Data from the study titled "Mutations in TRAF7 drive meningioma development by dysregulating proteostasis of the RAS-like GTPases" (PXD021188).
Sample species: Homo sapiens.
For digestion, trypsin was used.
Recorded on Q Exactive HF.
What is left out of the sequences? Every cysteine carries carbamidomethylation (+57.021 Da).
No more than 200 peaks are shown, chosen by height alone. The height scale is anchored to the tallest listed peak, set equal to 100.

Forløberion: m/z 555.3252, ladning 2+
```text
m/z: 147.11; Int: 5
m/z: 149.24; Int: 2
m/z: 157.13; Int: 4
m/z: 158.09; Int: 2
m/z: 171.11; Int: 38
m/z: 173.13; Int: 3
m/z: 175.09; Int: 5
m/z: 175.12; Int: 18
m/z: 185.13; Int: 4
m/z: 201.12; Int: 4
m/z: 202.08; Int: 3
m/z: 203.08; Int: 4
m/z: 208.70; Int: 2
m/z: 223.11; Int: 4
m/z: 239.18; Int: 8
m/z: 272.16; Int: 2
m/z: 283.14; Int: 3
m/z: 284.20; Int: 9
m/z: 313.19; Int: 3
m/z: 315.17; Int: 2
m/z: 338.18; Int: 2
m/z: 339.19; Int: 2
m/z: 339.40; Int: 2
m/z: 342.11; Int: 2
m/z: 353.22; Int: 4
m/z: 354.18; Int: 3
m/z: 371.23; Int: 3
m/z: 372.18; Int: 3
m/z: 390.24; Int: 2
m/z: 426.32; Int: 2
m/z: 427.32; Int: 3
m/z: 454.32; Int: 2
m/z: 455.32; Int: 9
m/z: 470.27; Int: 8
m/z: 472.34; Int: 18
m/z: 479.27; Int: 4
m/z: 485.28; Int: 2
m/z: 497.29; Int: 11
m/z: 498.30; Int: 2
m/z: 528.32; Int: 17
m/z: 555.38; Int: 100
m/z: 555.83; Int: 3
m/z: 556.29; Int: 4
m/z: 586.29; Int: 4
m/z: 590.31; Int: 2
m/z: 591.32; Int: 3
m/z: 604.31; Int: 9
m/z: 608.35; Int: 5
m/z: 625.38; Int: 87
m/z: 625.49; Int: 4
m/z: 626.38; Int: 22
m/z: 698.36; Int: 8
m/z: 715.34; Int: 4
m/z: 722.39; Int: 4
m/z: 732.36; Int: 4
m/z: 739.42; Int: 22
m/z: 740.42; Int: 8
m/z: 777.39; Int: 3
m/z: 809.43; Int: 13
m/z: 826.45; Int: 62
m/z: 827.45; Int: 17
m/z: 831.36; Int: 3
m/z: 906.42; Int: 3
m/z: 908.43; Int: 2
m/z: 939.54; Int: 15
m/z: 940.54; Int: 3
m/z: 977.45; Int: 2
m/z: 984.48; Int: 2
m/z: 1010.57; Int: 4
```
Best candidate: VAISNPPQRK - high
Elemental formula: C48H84N16O14; Calculated monoisotopic mass: 1108.6353 Da; Precursor error: +0.5 ppm; Explained intensity: 58%; Bond coverage: 7 of 9; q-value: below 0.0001; Source protein: Spliceosome associated factor 3, U4/U6 recycling protein (SART3, Q15020); Precursor neutral mass: 1108.636 Da; Residues the ladder does not order: P7-R9
What each peak is:
- y1, 147.11
- y4, 528.32
- y5, 625.38
- y5^2, 313.19
- y6, 739.42
- y7, 826.45
- y8, 939.54
- y8^2, 470.27
- y9, 1010.57
- b2, 171.11
- b3, 284.20
- b4, 371.23
- y5-NH3, 608.35
- y6-NH3, 722.39
- y7-NH3, 809.43
- b4-H2O, 353.22
- internal-AI-CO, 157.13
- internal-IS-CO, 173.13
- internal-AI, 185.13
- internal-IS, 201.12
- internal-SN, 202.08
- internal-AIS, 272.16
- internal-ISN, 315.17
- internal-PPQR, 479.27
- y5 isotope, 626.38
- y6 isotope, 740.42
- y7 isotope, 827.45
- y8 isotope, 940.54